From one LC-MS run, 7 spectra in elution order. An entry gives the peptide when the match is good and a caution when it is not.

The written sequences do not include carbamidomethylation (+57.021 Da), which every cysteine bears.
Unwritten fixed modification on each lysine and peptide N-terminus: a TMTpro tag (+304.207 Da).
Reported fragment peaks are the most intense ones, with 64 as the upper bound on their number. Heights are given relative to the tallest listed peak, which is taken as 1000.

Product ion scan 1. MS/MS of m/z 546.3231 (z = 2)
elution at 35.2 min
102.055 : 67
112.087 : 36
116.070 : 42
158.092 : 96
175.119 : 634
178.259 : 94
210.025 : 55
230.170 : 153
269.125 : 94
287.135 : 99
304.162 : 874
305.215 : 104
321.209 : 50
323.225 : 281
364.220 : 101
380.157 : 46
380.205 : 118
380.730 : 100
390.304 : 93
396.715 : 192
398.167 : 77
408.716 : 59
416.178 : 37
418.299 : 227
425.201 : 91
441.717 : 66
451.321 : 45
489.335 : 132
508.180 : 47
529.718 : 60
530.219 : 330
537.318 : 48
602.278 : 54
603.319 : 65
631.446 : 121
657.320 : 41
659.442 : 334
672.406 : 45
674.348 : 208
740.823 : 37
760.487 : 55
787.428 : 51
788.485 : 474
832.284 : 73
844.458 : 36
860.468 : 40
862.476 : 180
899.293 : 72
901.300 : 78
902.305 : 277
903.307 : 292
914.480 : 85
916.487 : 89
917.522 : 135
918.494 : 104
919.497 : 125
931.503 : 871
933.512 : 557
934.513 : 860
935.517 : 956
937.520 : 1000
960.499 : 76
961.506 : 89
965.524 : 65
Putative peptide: LAGIEER
Confidence: 0.65
Close rivals: something else [0.35]
Assigned peaks:
175.12,y1
304.16,y2
674.35,y6
418.30,b1
489.34,b2
659.44,b4
788.49,b5
917.52,b6
158.09,y1-17
287.14,y2-17
416.18,y3-17
657.32,y6-17
390.30,a1
631.45,a4
760.49,a5
537.32,parent-18^2
102.06,imm E
112.09,imm R-17
305.22,whole tag

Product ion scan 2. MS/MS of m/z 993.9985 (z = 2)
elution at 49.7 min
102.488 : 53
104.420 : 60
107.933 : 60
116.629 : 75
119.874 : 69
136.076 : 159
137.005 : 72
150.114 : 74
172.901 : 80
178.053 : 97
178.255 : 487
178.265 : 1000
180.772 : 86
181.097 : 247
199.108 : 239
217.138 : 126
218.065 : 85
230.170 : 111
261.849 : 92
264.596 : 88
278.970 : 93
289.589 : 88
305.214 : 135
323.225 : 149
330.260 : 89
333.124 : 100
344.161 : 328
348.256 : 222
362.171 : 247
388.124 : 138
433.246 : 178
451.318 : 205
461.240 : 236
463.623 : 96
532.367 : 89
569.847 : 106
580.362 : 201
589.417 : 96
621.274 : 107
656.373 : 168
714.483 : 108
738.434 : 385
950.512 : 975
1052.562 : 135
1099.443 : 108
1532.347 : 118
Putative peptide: not identified

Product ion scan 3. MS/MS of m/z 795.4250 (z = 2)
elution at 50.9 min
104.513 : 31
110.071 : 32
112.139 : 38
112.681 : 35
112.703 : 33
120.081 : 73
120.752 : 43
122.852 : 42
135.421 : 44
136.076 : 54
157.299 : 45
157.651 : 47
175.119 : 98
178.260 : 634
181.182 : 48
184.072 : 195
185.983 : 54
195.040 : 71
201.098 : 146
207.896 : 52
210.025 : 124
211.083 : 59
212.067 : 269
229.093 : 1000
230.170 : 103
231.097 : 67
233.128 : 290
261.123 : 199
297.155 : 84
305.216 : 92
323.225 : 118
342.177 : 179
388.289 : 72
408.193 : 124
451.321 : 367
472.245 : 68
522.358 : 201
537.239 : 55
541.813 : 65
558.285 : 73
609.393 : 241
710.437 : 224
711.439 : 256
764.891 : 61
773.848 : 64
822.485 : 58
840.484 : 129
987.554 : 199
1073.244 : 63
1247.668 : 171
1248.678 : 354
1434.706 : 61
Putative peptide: unidentified

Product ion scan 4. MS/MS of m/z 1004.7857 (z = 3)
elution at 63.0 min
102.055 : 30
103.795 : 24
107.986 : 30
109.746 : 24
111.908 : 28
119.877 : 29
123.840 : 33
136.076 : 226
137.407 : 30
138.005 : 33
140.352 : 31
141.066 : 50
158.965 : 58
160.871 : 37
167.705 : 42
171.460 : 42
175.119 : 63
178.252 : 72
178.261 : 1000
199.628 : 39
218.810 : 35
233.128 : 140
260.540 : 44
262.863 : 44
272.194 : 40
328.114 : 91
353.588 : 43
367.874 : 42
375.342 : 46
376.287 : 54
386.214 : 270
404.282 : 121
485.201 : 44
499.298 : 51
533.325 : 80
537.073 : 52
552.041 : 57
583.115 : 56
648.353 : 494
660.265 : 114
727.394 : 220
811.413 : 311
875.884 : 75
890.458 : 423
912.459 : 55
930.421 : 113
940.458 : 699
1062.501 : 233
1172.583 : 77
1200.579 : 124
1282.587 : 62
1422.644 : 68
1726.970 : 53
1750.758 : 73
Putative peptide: unassigned

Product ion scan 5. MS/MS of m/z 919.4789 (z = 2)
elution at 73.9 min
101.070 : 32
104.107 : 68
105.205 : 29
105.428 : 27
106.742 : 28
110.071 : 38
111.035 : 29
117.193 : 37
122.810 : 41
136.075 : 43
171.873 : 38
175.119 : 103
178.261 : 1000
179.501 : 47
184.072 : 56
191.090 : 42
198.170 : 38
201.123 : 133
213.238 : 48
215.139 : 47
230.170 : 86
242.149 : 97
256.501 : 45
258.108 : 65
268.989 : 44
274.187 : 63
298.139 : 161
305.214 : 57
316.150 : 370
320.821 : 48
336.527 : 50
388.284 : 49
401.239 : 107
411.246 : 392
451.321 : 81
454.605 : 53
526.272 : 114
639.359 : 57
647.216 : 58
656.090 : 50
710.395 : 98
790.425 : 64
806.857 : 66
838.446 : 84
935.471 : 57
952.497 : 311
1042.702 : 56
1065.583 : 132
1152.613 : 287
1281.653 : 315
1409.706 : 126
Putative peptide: no confident match

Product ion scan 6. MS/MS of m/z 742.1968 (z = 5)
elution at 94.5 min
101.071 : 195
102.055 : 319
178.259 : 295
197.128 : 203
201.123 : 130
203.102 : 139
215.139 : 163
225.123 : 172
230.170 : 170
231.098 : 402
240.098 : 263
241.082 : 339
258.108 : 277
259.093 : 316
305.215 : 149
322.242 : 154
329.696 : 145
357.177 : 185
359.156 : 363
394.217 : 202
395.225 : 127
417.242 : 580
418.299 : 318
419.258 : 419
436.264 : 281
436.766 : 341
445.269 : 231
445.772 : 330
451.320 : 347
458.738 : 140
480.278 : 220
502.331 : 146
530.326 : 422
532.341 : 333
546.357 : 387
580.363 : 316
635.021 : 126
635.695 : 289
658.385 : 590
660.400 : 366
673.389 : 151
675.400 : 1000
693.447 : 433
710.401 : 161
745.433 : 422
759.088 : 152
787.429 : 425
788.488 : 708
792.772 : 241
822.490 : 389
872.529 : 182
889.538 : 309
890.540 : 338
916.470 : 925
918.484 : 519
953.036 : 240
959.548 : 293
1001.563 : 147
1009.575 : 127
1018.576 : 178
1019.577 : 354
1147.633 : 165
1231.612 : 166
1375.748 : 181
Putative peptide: no confident match

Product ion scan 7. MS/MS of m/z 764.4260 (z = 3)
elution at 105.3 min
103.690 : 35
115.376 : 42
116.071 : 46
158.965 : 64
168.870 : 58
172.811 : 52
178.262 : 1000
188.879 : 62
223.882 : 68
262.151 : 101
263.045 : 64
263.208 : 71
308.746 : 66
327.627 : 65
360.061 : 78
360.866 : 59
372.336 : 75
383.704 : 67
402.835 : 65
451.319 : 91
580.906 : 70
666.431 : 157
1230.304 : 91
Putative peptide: not identified

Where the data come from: The sample material stems from Mus musculus. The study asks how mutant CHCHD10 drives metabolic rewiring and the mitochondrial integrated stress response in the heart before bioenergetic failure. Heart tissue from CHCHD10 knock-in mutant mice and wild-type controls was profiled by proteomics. Experimental condition: material: heart. Digestion was done with trypsin. Instrument: Orbitrap Fusion Lumos; fragmentation: HCD.